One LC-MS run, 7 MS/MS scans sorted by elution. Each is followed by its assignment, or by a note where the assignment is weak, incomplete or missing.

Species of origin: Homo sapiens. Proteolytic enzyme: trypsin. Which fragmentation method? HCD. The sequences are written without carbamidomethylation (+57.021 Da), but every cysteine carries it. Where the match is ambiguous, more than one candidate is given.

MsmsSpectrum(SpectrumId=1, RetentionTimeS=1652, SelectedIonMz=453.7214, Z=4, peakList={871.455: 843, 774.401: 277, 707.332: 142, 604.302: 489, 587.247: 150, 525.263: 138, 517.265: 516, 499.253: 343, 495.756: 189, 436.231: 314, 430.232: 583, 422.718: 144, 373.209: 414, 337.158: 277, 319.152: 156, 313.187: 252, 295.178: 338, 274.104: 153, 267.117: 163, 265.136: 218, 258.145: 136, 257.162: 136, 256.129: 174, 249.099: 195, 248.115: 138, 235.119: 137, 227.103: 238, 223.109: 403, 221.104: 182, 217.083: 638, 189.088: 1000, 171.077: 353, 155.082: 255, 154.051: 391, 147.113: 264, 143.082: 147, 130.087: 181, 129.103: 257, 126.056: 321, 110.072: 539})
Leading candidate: SEGLSMAQHPGLSSGPEK (confident)
Mods: none
Measured neutral mass: 1810.856 Da
What each peak is:
* 147.113 = y1
* 373.209 = y3
* 430.232 = y4
* 517.265 = y5
* 604.302 = y6
* 774.401 = y8
* 871.455 = y9
* 436.231 = y9^2
* 217.083 = b2
* 274.104 = b3
* 129.103 = y1-18
* 130.087 = y1-17
* 258.145 = y2-18
* 499.253 = y5-18
* 495.756 = y10-18^2
* 587.247 = b6-18
* 189.088 = a2
* 155.082 = internal PG
* 227.103 = internal PE
* 235.119 = internal HP
* 110.072 = immonium H

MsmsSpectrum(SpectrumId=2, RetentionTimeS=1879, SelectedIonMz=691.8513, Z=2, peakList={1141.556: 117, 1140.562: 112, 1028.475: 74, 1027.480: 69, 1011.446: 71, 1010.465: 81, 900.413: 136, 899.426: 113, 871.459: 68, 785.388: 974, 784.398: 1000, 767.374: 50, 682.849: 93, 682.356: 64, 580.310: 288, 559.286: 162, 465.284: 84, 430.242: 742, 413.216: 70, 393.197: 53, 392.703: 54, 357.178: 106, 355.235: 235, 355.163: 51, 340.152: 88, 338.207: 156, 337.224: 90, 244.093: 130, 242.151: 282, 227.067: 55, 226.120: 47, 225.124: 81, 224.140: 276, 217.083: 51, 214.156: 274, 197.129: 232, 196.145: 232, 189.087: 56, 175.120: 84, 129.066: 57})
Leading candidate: QLLQDPQ(+0.98)EPSAR (confident)
Mods: deamidation on Q7
Measured neutral mass: 1381.688 Da
What each peak is:
* 175.120 = y1
* 430.242 = y4
* 559.286 = y5
* 785.388 = y7
* 393.197 = y7^2
* 900.413 = y8
* 1028.475 = y9
* 1141.556 = y10
* 242.151 = b2
* 355.235 = b3
* 413.216 = y4-17
* 767.374 = y7-18
* 1010.465 = y9-18
* 1011.446 = y9-17
* 224.140 = b2-18
* 225.124 = b2-17
* 337.224 = b3-18
* 338.207 = b3-17
* 465.284 = b4-18
* 580.310 = b5-18
* 214.156 = a2
* 682.849 = precursor-18^2
* 244.093 = internal QD
* 357.178 = internal LQD

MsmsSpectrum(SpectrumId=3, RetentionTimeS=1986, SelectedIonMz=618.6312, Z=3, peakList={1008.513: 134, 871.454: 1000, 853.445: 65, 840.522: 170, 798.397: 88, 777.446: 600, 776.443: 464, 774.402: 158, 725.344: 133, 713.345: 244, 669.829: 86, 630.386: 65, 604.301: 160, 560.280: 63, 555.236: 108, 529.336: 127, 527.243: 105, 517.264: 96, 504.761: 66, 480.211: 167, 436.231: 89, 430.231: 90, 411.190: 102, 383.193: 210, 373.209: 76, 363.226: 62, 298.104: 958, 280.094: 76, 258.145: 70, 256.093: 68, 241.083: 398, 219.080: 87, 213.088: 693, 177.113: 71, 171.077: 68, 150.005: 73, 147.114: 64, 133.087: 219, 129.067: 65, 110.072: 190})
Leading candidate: (+42.01)-SEGLSMAQHPGLSSGPEK (confident)
Mods: acetylation on the N-terminus
Measured neutral mass: 1852.872 Da
What each peak is:
* 147.114 = y1
* 373.209 = y3
* 430.231 = y4
* 517.264 = y5
* 604.301 = y6
* 774.402 = y8
* 871.454 = y9
* 436.231 = y9^2
* 1008.513 = y10
* 504.761 = y10^2
* 669.829 = y13^2
* 713.345 = y14^2
* 798.397 = y16^2
* 258.145 = y2-18
* 853.445 = y9-18
* 560.280 = y11-17^2
* 241.083 = b2-18
* 298.104 = b3-18
* 411.190 = b4-18
* 219.080 = internal SM
* 110.072 = immonium H

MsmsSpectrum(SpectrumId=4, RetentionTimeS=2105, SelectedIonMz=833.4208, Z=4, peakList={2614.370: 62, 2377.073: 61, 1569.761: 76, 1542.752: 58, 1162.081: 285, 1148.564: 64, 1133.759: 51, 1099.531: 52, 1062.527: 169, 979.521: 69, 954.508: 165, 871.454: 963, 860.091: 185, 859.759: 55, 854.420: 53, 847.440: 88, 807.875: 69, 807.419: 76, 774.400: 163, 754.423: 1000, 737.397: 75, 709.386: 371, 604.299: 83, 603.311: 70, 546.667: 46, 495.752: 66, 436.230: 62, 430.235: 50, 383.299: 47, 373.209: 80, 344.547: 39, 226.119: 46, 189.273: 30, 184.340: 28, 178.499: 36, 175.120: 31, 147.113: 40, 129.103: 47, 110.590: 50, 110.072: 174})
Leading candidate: RQLLQDPQEPSARSEGLSMAQHPGLSSGPEK (fairly confident)
Mods: none
Measured neutral mass: 3329.654 Da
What each peak is:
* 147.113 = y1
* 373.209 = y3
* 430.235 = y4
* 604.299 = y6
* 774.400 = y8
* 871.454 = y9
* 436.230 = y9^2
* 859.759 = y25^3
* 754.423 = b6
* 1062.527 = b19^2
* 1162.081 = b21^2
* 129.103 = y1-18
* 854.420 = y9-17
* 495.752 = y10-18^2
* 737.397 = b6-17
* 226.119 = internal PQ
* 110.072 = immonium H

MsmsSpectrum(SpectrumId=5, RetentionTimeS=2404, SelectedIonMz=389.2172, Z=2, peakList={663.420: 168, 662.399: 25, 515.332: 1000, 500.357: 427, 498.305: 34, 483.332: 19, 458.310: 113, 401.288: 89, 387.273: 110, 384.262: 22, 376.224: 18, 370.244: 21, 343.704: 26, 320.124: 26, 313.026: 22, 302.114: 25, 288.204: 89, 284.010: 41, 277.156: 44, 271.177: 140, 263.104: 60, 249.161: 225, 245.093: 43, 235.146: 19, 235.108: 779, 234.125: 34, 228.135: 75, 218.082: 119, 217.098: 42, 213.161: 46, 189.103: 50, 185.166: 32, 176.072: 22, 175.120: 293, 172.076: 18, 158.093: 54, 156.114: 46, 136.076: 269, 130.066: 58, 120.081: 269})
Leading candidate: N(+0.98)FGAVLR (confident)
Mods: deamidation on N1
Measured neutral mass: 776.420 Da
What each peak is:
* 175.120 = y1
* 288.204 = y2
* 387.273 = y3
* 458.310 = y4
* 515.332 = y5
* 662.399 = y6
* 263.104 = b2
* 320.124 = b3
* 158.093 = y1-17
* 271.177 = y2-17
* 370.244 = y3-17
* 498.305 = y5-17
* 245.093 = b2-18
* 302.114 = b3-18
* 235.108 = a2
* 185.166 = internal VL-28
* 213.161 = internal VL
* 228.135 = internal GAV
* 120.081 = immonium F

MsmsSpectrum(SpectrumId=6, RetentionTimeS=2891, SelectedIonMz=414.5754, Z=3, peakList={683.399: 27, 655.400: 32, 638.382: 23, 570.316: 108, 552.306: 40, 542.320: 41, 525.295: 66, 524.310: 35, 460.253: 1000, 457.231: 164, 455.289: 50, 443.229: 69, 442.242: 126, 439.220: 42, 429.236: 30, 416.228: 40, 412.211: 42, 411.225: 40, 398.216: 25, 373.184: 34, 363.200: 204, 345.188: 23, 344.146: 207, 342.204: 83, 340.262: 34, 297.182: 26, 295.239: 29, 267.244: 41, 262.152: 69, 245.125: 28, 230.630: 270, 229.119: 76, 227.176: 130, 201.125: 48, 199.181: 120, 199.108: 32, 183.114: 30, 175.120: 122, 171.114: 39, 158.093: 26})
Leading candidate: LLLDDLVPTSR (confident)
Mods: none
Measured neutral mass: 1240.704 Da
What each peak is:
* 175.120 = y1
* 262.152 = y2
* 363.200 = y3
* 460.253 = y4
* 230.630 = y4^2
* 227.176 = b2
* 340.262 = b3
* 455.289 = b4
* 570.316 = b5
* 683.399 = b6
* 158.093 = y1-17
* 245.125 = y2-17
* 345.188 = y3-18
* 442.242 = y4-18
* 443.229 = y4-17
* 552.306 = b5-18
* 199.181 = a2
* 542.320 = a5
* 655.400 = a6
* 171.114 = internal PT-28
* 199.108 = internal PT
* 201.125 = internal LD-28
* 229.119 = internal LD
* 342.204 = internal LLD
* 344.146 = internal LDD
* 457.231 = internal LLDD

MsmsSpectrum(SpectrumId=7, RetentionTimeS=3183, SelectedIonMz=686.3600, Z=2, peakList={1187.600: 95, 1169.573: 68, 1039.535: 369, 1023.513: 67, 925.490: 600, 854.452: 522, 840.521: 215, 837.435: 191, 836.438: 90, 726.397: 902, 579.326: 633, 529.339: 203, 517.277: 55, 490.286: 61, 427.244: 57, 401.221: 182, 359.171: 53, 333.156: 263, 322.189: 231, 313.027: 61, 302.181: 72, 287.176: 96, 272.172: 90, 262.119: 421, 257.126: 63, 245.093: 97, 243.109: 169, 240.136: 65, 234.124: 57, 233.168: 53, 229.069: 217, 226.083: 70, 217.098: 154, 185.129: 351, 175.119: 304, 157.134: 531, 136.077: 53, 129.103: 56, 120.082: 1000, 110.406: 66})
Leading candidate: ALFNAQFGSIFR at M+1 (leaning); else ALFN(+0.98)AQFGSIFR (doubtful)
Measured neutral mass: 1370.705 Da (M+1 peak)
What each peak is under the best match:
* 175.119 = y1
* 322.189 = y2
* 579.326 = y5
* 726.397 = y6
* 854.452 = y7
* 925.490 = y8
* 1039.535 = y9
* 185.129 = b2
* 517.277 = b5
* 836.438 = y7-18
* 837.435 = y7-17
* 1169.573 = y10-17
* 157.134 = a2
* 234.124 = internal FN-28
* 262.119 = internal FN
* 333.156 = internal FNA
* 120.082 = immonium F